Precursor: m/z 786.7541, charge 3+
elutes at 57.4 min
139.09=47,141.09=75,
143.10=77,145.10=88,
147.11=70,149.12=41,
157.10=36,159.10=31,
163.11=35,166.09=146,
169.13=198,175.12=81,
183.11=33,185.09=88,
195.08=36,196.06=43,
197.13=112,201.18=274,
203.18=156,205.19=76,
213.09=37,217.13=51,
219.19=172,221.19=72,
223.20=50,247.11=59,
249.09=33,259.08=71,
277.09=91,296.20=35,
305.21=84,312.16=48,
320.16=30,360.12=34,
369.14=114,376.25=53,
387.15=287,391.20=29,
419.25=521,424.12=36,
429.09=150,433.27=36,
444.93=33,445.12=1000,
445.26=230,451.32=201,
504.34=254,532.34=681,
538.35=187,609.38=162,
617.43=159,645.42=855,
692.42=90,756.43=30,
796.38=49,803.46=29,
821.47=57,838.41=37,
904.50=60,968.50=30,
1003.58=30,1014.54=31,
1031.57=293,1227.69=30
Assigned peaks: 451.32 (y1+ +K(+304.21)), 538.35 (y2+ +S), 609.38 (y3+ +A), 756.43 (y4+ +M(+15.99)), 419.25 (b1+ +(+304.21)-N), 532.34 (b2+ +L), 645.42 (b3+ +L), 1031.57 (b7+), 1227.69 (b9+ +PV), 692.42 (y4-CH4SO+), 821.47 (y5-CH4SO+), 968.50 (y6-CH4SO+), 1014.54 (b7-NH3+), 504.34 (a2+), 617.43 (a3+), 1003.58 (a7+), 157.10 (PS-CO internal), 169.13 (PV-CO internal), 185.09 (PS internal), 197.13 (PV internal), 213.09 (DP internal), 247.11 (VM(+15.99) internal), 249.09 (M(+15.99)E-CO internal), 259.08 (M(+15.99)E-H2O internal), 277.09 (M(+15.99)E internal), 296.20 (PVV internal), 312.16 (DPV internal), 387.15 (PSSD internal), 424.12 (M(+15.99)EM(+15.99) internal), 305.21 (intact tag)
Candidates, best first:
#1 (+304.21)-NLLPSSDPVVM(+15.99)EM(+15.99)ASK(+304.21) - 99%
Elemental formula: C87[13C]14H172N24[15N]2O33S2; Precursor error: -1.2 ppm; Intensity explained: 58%; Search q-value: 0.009; From protein: Serine/threonine-protein kinase mTOR (Mtor, P42346); Observed mass: 2357.240 Da; Residues whose order the peaks leave open: P4-D7, P8-V9, V10-E12

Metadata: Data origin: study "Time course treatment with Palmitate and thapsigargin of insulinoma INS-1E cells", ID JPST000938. This one is from Rattus rattus. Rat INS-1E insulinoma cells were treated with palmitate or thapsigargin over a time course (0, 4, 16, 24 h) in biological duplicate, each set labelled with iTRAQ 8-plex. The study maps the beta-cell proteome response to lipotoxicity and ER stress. Recorded for this sample: material: INS-1E insulinoma cells; strain: INS-1E. Proteins were subjected to digestion with trypsin. Which instrument and fragmentation? LTQ Orbitrap Velos and HCD.